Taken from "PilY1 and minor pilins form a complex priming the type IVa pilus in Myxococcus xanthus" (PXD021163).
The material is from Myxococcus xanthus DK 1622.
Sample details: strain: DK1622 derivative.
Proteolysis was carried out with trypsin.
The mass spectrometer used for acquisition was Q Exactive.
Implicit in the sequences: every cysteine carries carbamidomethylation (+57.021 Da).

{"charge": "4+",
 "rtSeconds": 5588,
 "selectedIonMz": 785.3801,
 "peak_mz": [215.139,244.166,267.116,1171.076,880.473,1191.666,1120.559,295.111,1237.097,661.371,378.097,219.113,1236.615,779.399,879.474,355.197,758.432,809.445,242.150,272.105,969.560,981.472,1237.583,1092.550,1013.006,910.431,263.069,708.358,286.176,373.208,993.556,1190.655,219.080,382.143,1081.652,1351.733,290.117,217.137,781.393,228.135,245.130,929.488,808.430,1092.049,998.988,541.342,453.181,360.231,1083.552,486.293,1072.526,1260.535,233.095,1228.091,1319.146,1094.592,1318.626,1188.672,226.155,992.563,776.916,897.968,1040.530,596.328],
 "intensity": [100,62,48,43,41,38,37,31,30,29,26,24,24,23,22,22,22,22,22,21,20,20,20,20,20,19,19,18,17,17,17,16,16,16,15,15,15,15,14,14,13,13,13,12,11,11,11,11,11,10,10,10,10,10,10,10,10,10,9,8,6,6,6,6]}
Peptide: TLASMYMTGGTTEDAEKYFNEALKLEPK (very likely, 90%)
Calculated mass: 3137.4937 Da | Error: -0.8 ppm | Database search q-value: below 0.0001 | Source protein: Tetratricopeptide repeat protein (MXAN_4208, Q1D4P0) | Protein positions: 106-133 | Precursor neutral mass: 3137.491 Da | Order not shown by the fragments: T1-L2, M5-M7, G10-T11, T12-E13, D14-K17, F19-K24, L25-E26, P27-K28
Annotated peaks: y2 (244.17); y4 (486.29); y10 (1188.67); y11 (1351.73); y15++ (897.97); y17++ (1013.01); y19++ (1092.05); y20++ (1120.56); y21++ (1171.08); b2 (215.14); b3 (286.18); b4 (373.21); y2-H2O (226.16); y22-NH3++ (1228.09); b4-H2O (355.20); int(ASM-H2O) (272.11); int(ASM) (290.12); int(SMY) (382.14); int(ASMY) (453.18); y19++ iso1 (1092.55)